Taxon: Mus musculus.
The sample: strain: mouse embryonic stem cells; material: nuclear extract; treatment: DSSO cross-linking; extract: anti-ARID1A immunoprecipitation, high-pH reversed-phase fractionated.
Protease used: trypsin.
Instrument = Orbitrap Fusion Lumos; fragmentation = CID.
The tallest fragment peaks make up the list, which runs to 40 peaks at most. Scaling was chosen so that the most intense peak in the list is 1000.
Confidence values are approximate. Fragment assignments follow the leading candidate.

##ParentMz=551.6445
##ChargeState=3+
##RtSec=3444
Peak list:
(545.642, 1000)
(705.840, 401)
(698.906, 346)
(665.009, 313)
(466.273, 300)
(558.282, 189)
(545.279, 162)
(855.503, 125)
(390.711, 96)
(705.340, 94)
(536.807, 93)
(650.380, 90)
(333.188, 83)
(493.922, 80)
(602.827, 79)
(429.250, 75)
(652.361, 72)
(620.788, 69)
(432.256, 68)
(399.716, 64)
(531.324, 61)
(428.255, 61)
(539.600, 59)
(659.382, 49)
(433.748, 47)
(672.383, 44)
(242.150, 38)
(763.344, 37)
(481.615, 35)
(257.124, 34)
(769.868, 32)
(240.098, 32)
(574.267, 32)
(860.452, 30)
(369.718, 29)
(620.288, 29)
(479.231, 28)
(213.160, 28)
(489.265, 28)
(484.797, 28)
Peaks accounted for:
prec-H2O 3+	545.642
y13 2+	698.906
y13 3+	466.273
y8	855.503
b7-H2O 2+	390.711
y12 2+	650.380
y3	333.188
b11-NH3 2+	602.827
b12-NH3 2+	652.361
y4	432.256
b7 2+	399.716
y5	531.324
y8 2+	428.255
y6	659.382
int(PHIPVQ)	672.383
b2	257.124
b2-NH3	240.098
b9-NH3 2+	489.265
y9 2+	484.797
Putative peptide: QQPPPHIPVQVVGTR (near certain)
Formula: C74H121N23O20
Calculated mass: 1651.9158 Da
Mass error: -2.5 ppm
Matched intensity: 58%
Taxon: Mus musculus
Measured neutral mass: 1651.912 Da
Peptide ends: one end was not made by the enzyme
Order not fixed by the main ion series: P4-H6, P8-V9, G13-R15